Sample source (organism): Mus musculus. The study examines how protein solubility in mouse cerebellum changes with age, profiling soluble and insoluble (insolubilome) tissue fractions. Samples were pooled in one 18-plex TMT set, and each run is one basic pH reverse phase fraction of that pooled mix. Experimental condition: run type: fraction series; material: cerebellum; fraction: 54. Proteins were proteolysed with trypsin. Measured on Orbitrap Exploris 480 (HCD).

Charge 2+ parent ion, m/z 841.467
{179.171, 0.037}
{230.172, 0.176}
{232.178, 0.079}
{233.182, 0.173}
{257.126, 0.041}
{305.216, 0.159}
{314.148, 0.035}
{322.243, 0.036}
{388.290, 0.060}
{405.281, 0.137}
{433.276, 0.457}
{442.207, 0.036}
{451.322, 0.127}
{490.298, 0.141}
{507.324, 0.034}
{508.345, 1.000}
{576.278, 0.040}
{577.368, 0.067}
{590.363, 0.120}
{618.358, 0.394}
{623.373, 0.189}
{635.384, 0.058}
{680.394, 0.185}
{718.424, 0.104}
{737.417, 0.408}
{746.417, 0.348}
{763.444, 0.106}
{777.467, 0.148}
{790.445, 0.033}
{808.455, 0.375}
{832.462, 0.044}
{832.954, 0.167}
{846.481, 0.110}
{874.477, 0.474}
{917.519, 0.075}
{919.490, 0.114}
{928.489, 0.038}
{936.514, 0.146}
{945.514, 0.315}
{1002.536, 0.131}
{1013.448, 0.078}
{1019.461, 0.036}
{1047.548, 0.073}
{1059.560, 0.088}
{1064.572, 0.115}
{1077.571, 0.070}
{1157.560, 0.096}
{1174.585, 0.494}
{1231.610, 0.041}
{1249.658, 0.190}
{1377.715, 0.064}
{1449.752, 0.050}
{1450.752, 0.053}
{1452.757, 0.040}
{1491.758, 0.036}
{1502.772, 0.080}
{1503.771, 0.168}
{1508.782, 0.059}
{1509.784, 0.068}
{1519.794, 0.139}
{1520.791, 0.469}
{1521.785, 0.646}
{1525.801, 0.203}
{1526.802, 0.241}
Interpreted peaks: y1 at 451.322 | y2 at 508.345 | y3 at 623.373 | y4 at 680.394 | y5 at 737.417 | y6 at 808.455 | y7 at 936.514 | y8 at 1064.572 | y10 at 1249.658 | b1 at 433.276 | b2 at 490.298 | b3 at 618.358 | b4 at 746.417 | b5 at 874.477 | b6 at 945.514 | b7 at 1002.536 | b8 at 1059.560 | b9 at 1174.585 | b10 at 1231.610 | y6-H2O at 790.445 | y7-NH3 at 919.490 | y8-NH3 at 1047.548 | b6-NH3 at 928.489 | b9-NH3 at 1157.560 | a1 at 405.281 | a3 at 590.363 | a4 at 718.424 | a5 at 846.481 | a6 at 917.519 | precursor-H2O^2 at 832.462 | precursor-NH3^2 at 832.954 | internal QQ at 257.126 | internal GQQ at 314.148 | internal GQQQ at 442.207 | cleaved tag at 305.216
Sequence: [TMTpro]-QGQQQAGGDGK[TMTpro]
Estimated confidence: firm
Competing matches: n/a
PTMs: a TMTpro tag on the N-terminus and a TMTpro tag on K11; Molecular formula: C57[13C]14H118N18[15N]4O24; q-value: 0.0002; From protein: Heterogeneous nuclear ribonucleoprotein U (Hnrnpu, Q8VEK3); Species: Mus musculus; Measured neutral mass: 1680.919 Da; Order not fixed by the main ion series: none